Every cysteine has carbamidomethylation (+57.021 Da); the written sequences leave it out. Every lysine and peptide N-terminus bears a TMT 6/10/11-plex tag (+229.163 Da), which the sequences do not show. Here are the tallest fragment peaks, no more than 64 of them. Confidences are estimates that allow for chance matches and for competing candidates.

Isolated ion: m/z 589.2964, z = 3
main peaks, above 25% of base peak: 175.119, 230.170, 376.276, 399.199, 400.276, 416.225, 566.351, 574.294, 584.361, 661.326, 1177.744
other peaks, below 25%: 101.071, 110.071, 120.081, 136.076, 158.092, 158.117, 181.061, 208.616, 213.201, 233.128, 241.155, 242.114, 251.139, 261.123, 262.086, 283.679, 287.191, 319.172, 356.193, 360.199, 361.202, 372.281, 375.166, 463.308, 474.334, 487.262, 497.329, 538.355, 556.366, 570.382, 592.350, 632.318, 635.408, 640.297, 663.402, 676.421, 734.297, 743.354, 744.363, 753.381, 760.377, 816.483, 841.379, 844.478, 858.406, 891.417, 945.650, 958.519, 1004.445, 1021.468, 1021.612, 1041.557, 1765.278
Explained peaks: {"175.12": "y1", "319.17": "y3", "416.23": "y4", "208.62": "y4²⁺", "487.26": "y5", "574.29": "y6", "661.33": "y7", "287.19": "b1", "400.28": "b2", "497.33": "b3", "584.36": "b4", "844.48": "b6", "958.52": "b7", "158.09": "y1-NH3", "399.20": "y4-NH3", "744.36": "y8-CH4SO", "858.41": "y9-CH4SO", "1021.47": "y10-CH4SO", "566.35": "b4-H2O", "663.40": "b5-H2O", "1041.56": "b8-CH4SO", "372.28": "a2", "556.37": "a4", "816.48": "a6", "233.13": "internal PY-CO", "242.11": "internal PGS", "261.12": "internal PY", "262.09": "internal NM[Oxidation]", "375.17": "internal PYN", "136.08": "imm(Y)", "230.17": "cleaved tag"}
Rank 1: GLPSPYNM[Oxidation]SSAPGSR (0.99)
PTMs: oxidation on M8 | Molecular formula: C72[13C]4H121N20[15N]O25S | Calculated mass: 1764.8668 Da | Mass error: +0.3 ppm | Matched intensity: 70% | Cleavages seen: 12 of 14 | Source protein: Desmoplakin (DSP, P15924) | Observed mass: 1764.867 Da | Residues whose order the peaks leave open: P5-Y6, G13-S14

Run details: organism=Homo sapiens. The sample: material: esophageal biopsy; multiplexed: Barrett's esophagus, paired adjacent normal and non-Barrett's control biopsies. Enzyme: trypsin. Instrument = Q Exactive HF-X. Fragments with a clear isotope pattern were recalculated as singly charged ions.